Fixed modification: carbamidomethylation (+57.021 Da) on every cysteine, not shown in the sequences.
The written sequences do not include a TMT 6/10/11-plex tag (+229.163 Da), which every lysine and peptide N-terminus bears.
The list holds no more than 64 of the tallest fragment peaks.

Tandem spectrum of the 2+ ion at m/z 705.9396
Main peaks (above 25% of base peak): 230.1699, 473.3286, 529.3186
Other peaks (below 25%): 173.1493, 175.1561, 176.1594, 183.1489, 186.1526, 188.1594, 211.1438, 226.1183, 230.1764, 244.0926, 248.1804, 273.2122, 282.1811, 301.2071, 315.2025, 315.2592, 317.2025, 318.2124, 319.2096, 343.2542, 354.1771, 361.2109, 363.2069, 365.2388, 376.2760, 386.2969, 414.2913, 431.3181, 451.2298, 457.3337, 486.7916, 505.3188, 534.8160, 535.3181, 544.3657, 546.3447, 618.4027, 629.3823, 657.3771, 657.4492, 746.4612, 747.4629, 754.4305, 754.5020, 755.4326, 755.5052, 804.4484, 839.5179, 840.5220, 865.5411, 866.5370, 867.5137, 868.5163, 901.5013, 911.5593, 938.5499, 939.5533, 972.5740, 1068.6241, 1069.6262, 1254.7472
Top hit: LADQPLAPK [very high]
Mods: only the fixed ones
Molecular formula: C59[13C]8H113N13[15N]2O17
Cleavages seen: 8 of 8
From protein: Ubiquitin-like 7 (Ubl7, A0A8I5ZWS3)
Organism: Rattus norvegicus
Measured neutral mass: 1409.865 Da
Order not fixed by the main ion series: none
Fragment annotation:
ion	m/z
y1	376.28
y2	473.33
y3	544.37
y4	657.45
y5	754.50
y8	1068.62
y8²⁺	534.82
b1	343.25
b2	414.29
b3	529.32
b4	657.38
b5	754.43
b6	867.51
b7	938.55
y6-NH3	865.54
a1	315.26
a2	386.30
a4	629.38
a6	839.52
internal PL-CO	183.15
internal PL	211.14
internal QP	226.12
internal DQ	244.09
internal PLA	282.18
intact tag	230.17

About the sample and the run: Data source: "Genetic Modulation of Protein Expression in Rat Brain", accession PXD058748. Origin (species): Rattus norvegicus. The protease used was trypsin. Fragmentation: HCD; instrument: Orbitrap Fusion.